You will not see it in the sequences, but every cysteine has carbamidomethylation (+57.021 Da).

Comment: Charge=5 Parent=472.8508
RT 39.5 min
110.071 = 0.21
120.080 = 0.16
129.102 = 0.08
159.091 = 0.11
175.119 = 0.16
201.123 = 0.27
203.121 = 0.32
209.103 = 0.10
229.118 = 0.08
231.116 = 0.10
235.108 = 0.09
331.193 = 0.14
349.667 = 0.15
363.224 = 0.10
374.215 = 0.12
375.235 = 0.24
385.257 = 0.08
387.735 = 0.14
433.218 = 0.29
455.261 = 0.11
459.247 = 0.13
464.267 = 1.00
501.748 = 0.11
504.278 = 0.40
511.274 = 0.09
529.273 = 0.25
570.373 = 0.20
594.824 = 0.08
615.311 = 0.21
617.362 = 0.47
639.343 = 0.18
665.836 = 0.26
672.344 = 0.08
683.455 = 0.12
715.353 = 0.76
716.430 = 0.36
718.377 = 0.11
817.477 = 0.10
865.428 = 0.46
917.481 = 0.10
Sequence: KRQEFLDLTGVAHPEQHAQR 99%
Modifications: none
Formula: C102H162N34O31
Theoretical neutral mass: 2359.2145 Da
Explained intensity: 29%
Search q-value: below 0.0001
Measured neutral mass: 2359.218 Da
Residues the ladder does not order: K1-D7, V11-A12, P14-Q16, A18-Q19
Explained peaks:
  175.12 y1+ +R
  374.22 y3+ +AQ
  511.27 y4+ +H
  865.43 y7+ +PEQ
  433.22 y7++
  501.75 y8++ +H
  615.31 y11++ +GVA
  665.84 y12++ +T
  917.48 b7+
  459.25 b7++
  594.82 b10++ +LTG
  672.34 b5-NH3+
  110.07 imm H
  120.08 imm F

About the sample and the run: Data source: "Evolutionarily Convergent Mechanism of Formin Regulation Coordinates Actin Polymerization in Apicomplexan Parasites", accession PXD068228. The sample was obtained from Toxoplasma gondii ME49. Sample conditions: strain: ME49; extract: in-gel tryptic digest. Protein digestion was performed with trypsin. Instrument used: Orbitrap Eclipse.